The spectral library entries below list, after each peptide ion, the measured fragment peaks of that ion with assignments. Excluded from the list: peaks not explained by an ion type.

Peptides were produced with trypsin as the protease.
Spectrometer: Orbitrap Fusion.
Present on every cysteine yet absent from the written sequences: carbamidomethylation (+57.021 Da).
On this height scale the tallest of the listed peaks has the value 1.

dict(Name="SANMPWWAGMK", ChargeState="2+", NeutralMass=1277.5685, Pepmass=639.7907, peak_list=[
    (875.415, 1.000, "y7"),
    (273.118, 0.936, "b3"),
    (131.081, 0.748, "a2"),
    (592.288, 0.722, "y5"),
    (129.102, 0.711, "y1-18"),
    (159.076, 0.386, "b2"),
    (778.365, 0.315, "y6"),
    (284.138, 0.293, "internal-PW"),
    (147.112, 0.275, "y1"),
    (406.211, 0.240, "y4"),
    (159.090, 0.202, "Imm-W")
])
Reliability: 0.99

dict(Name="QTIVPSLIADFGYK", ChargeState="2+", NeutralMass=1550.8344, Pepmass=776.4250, peak_list=[
    (1110.579, 1.000, "y10"),
    (325.185, 0.544, "b3-18"),
    (212.102, 0.433, "b2-18"),
    (215.138, 0.380, "internal-TI"),
    (230.112, 0.368, "b2"),
    (343.195, 0.297, "b3"),
    (514.264, 0.282, "y4"),
    (700.331, 0.257, "y6"),
    (120.080, 0.242, "Imm-F"),
    (147.112, 0.220, "y1"),
    (185.091, 0.204, "internal-PS"),
    (298.174, 0.204, "internal-PSL"),
    (136.075, 0.204, "Imm-Y"),
    (129.101, 0.187, "y1-18"),
    (424.254, 0.182, "b4-18"),
    (597.321, 0.172, "internal-PSLIAD"),
    (1209.646, 0.155, "y11"),
    (280.165, 0.141, "internal-PSL-18"),
    (813.408, 0.123, "y7"),
    (130.085, 0.075, "y1-17"),
    (629.289, 0.062, "y5"),
    (213.085, 0.057, "b2-17"),
    (1014.534, 0.055, "y9 isotope"),
    (202.118, 0.055, "a2"),
    (201.122, 0.052, "internal-SL"),
    (1013.524, 0.051, "y9"),
    (442.263, 0.050, "b4"),
    (397.243, 0.048, "internal-IVPS"),
    (173.127, 0.046, "internal-SL-28"),
    (326.167, 0.042, "b3-17"),
    (167.081, 0.038, "internal-PS-18"),
    (187.143, 0.037, "internal-TI-28")
])
Reliability: 0.99